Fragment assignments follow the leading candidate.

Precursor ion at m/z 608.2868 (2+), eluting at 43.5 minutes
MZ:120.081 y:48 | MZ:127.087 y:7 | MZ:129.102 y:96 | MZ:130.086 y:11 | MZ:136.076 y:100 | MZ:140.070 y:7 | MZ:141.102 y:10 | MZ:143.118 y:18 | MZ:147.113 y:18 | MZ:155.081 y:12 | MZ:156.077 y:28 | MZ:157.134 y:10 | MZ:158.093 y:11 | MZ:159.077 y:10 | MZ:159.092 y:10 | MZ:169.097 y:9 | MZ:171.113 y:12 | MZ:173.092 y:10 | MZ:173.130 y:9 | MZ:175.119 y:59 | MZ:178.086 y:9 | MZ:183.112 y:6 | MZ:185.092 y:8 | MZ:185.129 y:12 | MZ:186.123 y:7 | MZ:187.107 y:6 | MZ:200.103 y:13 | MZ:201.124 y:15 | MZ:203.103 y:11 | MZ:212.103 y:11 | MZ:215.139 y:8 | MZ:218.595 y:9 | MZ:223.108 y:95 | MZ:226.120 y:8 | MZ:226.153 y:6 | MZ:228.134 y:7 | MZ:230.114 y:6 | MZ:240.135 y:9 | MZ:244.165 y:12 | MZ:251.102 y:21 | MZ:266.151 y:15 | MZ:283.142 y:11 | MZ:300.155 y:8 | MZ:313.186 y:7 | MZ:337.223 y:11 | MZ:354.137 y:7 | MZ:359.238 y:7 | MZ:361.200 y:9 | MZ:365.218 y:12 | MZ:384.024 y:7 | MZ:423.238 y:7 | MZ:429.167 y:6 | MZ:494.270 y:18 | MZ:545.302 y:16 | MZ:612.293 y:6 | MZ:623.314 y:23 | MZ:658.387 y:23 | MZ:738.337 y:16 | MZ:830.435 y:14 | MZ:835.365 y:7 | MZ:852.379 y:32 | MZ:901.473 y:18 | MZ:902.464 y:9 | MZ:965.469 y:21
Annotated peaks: 175.119 y1 +R, 423.238 y3 +TF, 494.270 y4 +A, 623.314 y5 +E, 738.337 y6 +D, 852.379 y7 +N, 965.469 y8 +I, 251.102 b2 +SY, 158.093 y1-NH3, 835.365 y7-NH3, 223.108 a2, 155.081 int. AT-H2O, 173.092 int. AT, 228.134 int. IN, 120.081 F immonium, 136.076 Y immonium
ID: SYINDEATFR [very strong]
Modifications: none
Calculated monoisotopic mass: 1214.5568 Da
Error: +1.9 ppm
Cleavages seen: 7 of 9
Precursor neutral mass: 1214.559 Da
Residues whose order the peaks leave open: S1-Y2, T8-F9
Likely also present: LAQAGDIGEIAR, 2+, precursor 607.33. Ions: 185.129 b2, 313.186 b3, 359.238 y3, 545.302 y5, 658.387 y6, 830.435 y8, 901.473 y9

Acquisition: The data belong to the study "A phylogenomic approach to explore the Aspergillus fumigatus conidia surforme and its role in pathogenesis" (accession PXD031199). Recorded for this sample: material: conidial surface peptides (trypsin shaving); medium: potato dextrose agar. Protein cleavage by trypsin. Tandem mass spectra were obtained on Q Exactive HF.